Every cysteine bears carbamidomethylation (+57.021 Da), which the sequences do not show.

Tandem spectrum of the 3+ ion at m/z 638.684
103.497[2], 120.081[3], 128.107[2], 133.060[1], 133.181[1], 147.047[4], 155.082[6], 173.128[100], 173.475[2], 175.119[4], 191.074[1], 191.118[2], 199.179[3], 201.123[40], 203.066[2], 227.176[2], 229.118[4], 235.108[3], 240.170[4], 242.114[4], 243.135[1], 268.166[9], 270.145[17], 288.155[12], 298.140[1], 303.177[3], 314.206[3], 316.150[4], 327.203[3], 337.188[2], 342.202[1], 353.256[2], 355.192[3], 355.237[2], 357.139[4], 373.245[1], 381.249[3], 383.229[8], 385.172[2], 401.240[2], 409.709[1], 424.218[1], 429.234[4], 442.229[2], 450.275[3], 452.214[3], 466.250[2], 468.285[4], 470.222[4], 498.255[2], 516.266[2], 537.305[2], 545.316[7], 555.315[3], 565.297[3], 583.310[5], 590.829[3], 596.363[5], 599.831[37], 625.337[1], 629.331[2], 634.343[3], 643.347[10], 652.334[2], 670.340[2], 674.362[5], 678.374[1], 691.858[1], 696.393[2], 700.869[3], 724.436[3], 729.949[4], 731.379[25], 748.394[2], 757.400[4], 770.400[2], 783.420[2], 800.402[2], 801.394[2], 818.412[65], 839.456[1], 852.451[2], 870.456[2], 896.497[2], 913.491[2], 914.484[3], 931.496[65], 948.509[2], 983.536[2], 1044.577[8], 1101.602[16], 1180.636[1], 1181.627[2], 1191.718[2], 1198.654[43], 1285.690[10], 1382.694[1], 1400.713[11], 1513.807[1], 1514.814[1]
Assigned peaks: 175.119 y1 +R, 303.177 y2 +Q, 545.316 y3 +K[GG], 674.362 y4 +E, 731.379 y5 +G, 818.412 y6 +S, 409.709 y6²⁺, 931.496 y7 +L, 466.250 y7²⁺, 1044.577 y8 +I, 1101.602 y9 +G, 1198.654 y10 +P, 599.831 y10²⁺, 1285.690 y11 +S, 643.347 y11²⁺, 1400.713 y12 +D, 1513.807 y13 +I, 757.400 y13²⁺, 201.123 b2 +SI, 288.155 b3 +S, 401.240 b4 +I, 870.456 b9, 983.536 b10 +I, 800.402 y6-H2O, 913.491 y7-H2O, 1180.636 y10-H2O, 1181.627 y10-NH3, 590.829 y10-H2O²⁺, 634.343 y11-H2O²⁺, 1382.694 y12-H2O, 691.858 y12-H2O²⁺, 748.394 y13-H2O²⁺, 270.145 b3-H2O, 383.229 b4-H2O, 852.451 b9-H2O, 173.128 a2, 373.245 a4, 155.082 internal-PG, 199.179 internal-II-CO, 203.066 internal-DS, 227.176 internal-II, 229.118 internal-ID, 242.114 internal-SPG, 268.166 internal-PGI, 298.140 internal-IDS-H2O, 314.206 internal-ISI, 316.150 internal-IDS, 342.202 internal-IID, 357.139 internal-DSPG, 381.249 internal-PGIL, 429.234 internal-SIID, 468.285 internal-PGILS, 1514.814 y13 isotope
Putative peptide: SISIIDSPGILSGEK[GG]QR [high]
Mods: a diglycine remnant of ubiquitin on K15; Molecular formula: C81H140N24O29; Calculated monoisotopic mass: 1913.0218 Da; Share of listed intensity explained: 84%; Cleavages seen: 15 of 16; Observed mass: 1913.030 Da; Stretches of unproven order: S1-I2

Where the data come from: The analysed material came from Mus musculus. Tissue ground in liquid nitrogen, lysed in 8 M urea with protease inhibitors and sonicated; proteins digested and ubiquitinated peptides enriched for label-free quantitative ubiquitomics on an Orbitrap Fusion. Recorded for this sample: material: liver tissue; health: hepatocellular carcinoma. Protein digestion was performed with trypsin. The instrument in this experiment was Orbitrap Fusion; ions were fragmented by HCD.